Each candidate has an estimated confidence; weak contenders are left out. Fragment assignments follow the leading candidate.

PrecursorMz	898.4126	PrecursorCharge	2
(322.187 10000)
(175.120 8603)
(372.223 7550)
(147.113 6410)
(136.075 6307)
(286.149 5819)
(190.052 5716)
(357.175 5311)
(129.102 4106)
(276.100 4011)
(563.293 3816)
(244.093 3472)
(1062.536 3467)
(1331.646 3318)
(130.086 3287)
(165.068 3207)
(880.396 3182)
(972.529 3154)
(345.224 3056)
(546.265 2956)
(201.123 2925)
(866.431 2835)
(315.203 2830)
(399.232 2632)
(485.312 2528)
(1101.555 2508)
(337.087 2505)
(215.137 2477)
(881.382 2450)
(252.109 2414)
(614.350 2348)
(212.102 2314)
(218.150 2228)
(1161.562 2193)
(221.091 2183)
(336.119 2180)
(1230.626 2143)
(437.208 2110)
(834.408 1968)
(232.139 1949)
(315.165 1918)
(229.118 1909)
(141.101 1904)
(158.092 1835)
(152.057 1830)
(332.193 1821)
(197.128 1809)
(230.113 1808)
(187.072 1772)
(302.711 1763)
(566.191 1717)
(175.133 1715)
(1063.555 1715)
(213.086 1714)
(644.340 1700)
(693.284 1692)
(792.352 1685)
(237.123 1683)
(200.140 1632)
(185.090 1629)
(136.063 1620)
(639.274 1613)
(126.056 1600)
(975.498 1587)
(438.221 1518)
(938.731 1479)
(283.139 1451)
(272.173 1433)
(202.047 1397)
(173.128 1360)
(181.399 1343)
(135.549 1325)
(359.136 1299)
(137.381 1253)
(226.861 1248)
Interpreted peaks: 147.113 -> y1 +K, 218.150 -> y2 +A, 315.203 -> y3 +P, 372.223 -> y4 +G, 485.312 -> y5 +L, 614.350 -> y6 +E, 972.529 -> y10, 1230.626 -> y12 +EE, 1331.646 -> y13 +T, 190.052 -> b1 +[Acetyl]-M[Oxidation], 337.087 -> b2 +M[Oxidation], 566.191 -> b4 +QT, 129.102 -> y1-H2O, 130.086 -> y1-NH3, 200.140 -> y2-H2O, 201.123 -> y2-NH3, 399.232 -> y8-NH3^2
Likeliest peptide: [Acetyl]-M[Oxidation]M[Oxidation]QTEEGTTVELGPAK
Match probability: 99%
Calculated mass: 1794.8016 Da
Mass error: +5.1 ppm
Matched intensity: 28%
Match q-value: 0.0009
Protein's organism: Caenorhabditis elegans
Neutral mass: 1794.811 Da
Order not shown by the fragments: G7-V10

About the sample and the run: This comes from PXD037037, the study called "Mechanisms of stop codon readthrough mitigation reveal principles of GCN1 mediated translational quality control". Species listed for the study: Caenorhabditis elegans and Homo sapiens. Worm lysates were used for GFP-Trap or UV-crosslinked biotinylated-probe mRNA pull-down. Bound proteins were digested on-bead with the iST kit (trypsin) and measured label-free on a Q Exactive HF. Peptides were produced with trypsin as the protease. Instrument: Q Exactive HF, HCD.